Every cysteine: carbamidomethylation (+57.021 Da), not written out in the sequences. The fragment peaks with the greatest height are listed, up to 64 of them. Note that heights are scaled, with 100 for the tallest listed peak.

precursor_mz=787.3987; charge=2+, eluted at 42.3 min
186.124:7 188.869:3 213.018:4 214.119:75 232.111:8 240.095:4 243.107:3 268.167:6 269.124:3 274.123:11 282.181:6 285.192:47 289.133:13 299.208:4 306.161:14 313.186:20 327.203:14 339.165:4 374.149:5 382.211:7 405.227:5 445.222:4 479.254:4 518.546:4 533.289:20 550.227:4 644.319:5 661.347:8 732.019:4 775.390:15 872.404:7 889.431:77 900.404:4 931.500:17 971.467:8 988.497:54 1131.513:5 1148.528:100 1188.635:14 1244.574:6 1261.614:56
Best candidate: VGGVLCVNNQGAVMR, 99%
Molecular formula: C64H112N22O20S2; Matched intensity: 85%; Backbone bonds with an ion: 10 of 14; Species: Leishmania mexicana; Order taken from the database: V1-G3, G11-A12, M14-R15
Marked peaks: y10 1148.528, y8 889.431, b3 214.119, y11 1261.614, y9 988.497, a4 285.192, y5 533.289, b4 313.186, y7 775.390, int(GGVL) 327.203, y2 306.161, y2-NH3 289.133, int(LC) 274.123, y9-NH3 971.467, y6 661.347, a3 186.124, y8-NH3 872.404, y11-NH3 1244.574, int(CVN) 374.149, y3 405.227, y10-NH3 1131.513, y6-NH3 644.319, y8 2+ 445.222, int(NQ) 243.107

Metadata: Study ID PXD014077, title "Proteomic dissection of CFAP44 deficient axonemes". Organism: Leishmania mexicana MHOM/GT/2001/U1103. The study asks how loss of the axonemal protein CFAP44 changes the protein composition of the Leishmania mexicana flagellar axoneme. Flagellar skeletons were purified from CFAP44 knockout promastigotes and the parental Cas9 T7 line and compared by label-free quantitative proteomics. The sample: strain: MHOM/GT/2001/U1103 Cas9 T7; material: flagellar skeletons (axonemes) of promastigotes; genotype: parental (Cas9 T7); extract: detergent- and salt-insoluble flagellar skeleton fraction. The protein sample was treated with trypsin for digestion. Run on Q Exactive, fragmented with HCD.